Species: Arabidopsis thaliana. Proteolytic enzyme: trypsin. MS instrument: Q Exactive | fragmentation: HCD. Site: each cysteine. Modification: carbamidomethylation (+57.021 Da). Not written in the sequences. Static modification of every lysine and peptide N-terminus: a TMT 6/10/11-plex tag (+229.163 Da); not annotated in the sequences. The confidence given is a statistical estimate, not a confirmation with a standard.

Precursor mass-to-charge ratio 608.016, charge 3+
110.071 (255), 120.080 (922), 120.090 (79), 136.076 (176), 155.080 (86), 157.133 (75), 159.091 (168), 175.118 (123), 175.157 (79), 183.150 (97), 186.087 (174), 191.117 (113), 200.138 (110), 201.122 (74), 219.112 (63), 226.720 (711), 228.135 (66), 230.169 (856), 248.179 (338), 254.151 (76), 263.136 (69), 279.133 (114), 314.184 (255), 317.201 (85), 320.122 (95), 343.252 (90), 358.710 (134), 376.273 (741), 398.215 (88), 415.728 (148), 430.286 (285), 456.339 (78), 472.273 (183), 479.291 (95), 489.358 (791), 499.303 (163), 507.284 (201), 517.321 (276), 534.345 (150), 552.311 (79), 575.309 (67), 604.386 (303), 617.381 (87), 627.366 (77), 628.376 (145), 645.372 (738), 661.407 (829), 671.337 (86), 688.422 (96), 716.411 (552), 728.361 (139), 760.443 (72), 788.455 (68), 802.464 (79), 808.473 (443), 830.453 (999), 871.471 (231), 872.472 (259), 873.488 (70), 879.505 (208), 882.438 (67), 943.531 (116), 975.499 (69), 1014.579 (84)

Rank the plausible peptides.
SLSQANLAFGDLK [secure, 99%]

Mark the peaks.
376.273 = y1+; 489.358 = y2+; 604.386 = y3+; 661.407 = y4+; 808.473 = y5+; 879.505 = y6+; 317.201 = b1+; 430.286 = b2+; 517.321 = b3+; 645.372 = b4+; 716.411 = b5+; 830.453 = b6+; 943.531 = b7+; 1014.579 = b8+; 499.303 = b3-H2O+; 627.366 = b4-H2O+; 617.381 = a4+; 688.422 = a5+; 802.464 = a6+; 186.087 = int(AN); 191.117 = int(AF-CO); 200.138 = int(NL-CO); 201.122 = int(LS); 219.112 = int(AF); 228.135 = int(NL); 320.122 = int(FGD); 120.080 = imm(F); 230.169 = whole tag

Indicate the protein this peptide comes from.
(thale cress) hypothetical protein (AT9943_LOCUS13791, A0A7G2EVJ2), residues 314 to 326 (not unique: other genes encoding it, 1).

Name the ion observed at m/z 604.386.
The peak at m/z 604.386 belongs to y3+, i.e. the last 3 residues (DLK), charge 1+.

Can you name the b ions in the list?
b1, b2, b3, b4, b5, b6, b7 and b8.

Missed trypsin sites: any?
Count: 0.